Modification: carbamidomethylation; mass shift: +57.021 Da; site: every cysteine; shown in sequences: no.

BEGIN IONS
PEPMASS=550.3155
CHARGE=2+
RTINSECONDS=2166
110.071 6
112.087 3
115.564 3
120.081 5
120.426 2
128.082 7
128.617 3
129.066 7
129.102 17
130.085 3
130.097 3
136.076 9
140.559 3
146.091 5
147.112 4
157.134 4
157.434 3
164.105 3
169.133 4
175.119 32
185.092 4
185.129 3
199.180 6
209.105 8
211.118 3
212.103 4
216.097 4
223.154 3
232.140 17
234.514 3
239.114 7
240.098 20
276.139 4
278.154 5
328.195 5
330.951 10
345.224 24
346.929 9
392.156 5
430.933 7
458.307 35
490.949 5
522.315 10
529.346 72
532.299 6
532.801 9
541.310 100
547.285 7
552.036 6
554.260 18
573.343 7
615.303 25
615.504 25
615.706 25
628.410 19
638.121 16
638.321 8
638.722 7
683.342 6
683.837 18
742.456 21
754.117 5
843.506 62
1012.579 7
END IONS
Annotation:
175.119 y1 +R
232.140 y2 +G
345.224 y3 +L
458.307 y4 +L
529.346 y5 +A
628.410 y6 +V
742.456 y7 +N
843.506 y8 +T
328.195 y3-NH3
239.114 b2-H2O
240.098 b2-NH3
554.260 b5-NH3
541.310 precursor-H2O(2+)
157.134 internal AL-CO
185.129 internal AL
216.097 internal TN
112.087 R-NH3 immonium
Best hit: QQTNVALLGR
How sure: firm
Alternatives: none found
Chemical formula: C46H82N16O15
Calculated mass: 1098.6146 Da
Precursor mass error: +1.7 ppm
Bond coverage: 8 of 9
Species: Homo sapiens
Observed mass: 1098.616 Da
Order not fixed by the main ion series: none

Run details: The sample is from Homo sapiens. The method of fragmentation was HCD.